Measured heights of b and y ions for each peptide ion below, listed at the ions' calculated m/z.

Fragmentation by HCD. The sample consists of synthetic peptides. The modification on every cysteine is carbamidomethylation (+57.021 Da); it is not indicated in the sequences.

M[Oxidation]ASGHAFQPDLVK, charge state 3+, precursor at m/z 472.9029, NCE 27
	571.3450   999 y5
	599.8144   430 y11^2+
	147.1128   310 y1
	635.3329   300 y12^2+
	286.1761   200 y5^2+
	359.2653   190 y3
	246.1812   130 y2
	527.7877   120 y9^2+
	219.0798   110 b2
	250.5997   100 b5^2+
	699.4036   100 y6
	556.2984   90 y10^2+
	917.5091   90 y8
	286.1183   80 b6^2+
	474.2922   80 y4
	423.6818   70 b8^2+
	529.7216   70 b10^2+
	500.1922   50 b5
	718.2977   50 b7
	359.6525   40 b7^2+
	363.1333   20 b4
	423.7396   20 y7^2+
	1058.4360   20 b10
	306.1118   10 b3
	350.2054   10 y6^2+
	459.2582   10 y8^2+

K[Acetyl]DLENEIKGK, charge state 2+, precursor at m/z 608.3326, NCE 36
	286.1397   999 b2
	332.2292   809 y3
	204.1343   719 y2
	399.2238   420 b3
	930.5255   350 y8
	1045.5524   310 y9
	688.3988   280 y6
	445.3133   270 y4
	817.4414   260 y7
	771.3519   150 b6
	147.1128   110 y1
	574.3559   110 y5
	528.2664   90 b4
	642.3093   50 b5
	465.7664   20 y8^2+
	884.4360   20 b7
	1069.5524   10 b9

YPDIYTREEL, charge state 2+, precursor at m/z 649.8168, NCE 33
	1038.5103   999 y8
	810.3992   889 y6
	923.4833   579 y7
	1135.5630   380 y9
	568.2852   330 y9^2+
	647.3359   300 y5
	376.1503   230 b3
	261.1234   80 b2
	546.2882   70 y4
	489.2344   60 b4
	132.1019   40 y1
	584.2695   20 b9^2+
	462.2453   10 y7^2+

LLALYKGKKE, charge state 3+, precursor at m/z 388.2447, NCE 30
	468.7793   999 y8^2+
	525.3213   500 y9^2+
	752.4301   460 y6
	433.2607   370 y7^2+
	461.2718   360 y4
	589.3668   350 y5
	376.7187   310 y6^2+
	276.1554   200 y2
	227.1754   160 b2
	865.5142   150 y7
	148.0604   120 y1
	298.2125   120 b3
	404.2504   110 y3
	936.5513   70 y8
	295.1870   30 y5^2+
	444.2893   20 b8^2+
	759.4763   20 b7

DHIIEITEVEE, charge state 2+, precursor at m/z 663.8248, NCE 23
	1050.5466   999 b9
	951.4782   973 b8
	277.1030   636 y2
	148.0604   610 y1
	525.7769   584 b9^2+
	721.3879   532 b6
	608.3038   272 b5
	1179.5892   272 b10
	476.2427   260 b8^2+
	590.2982   246 b10^2+
	376.1714   234 y3
	822.4356   208 b7
	366.1772   117 b3
	479.2613   117 b4
	606.2617   117 y5
	505.2140   91 y4
	253.0931   78 b2
	411.7214   39 b7^2+
	719.3458   26 y6
	848.3884   13 y7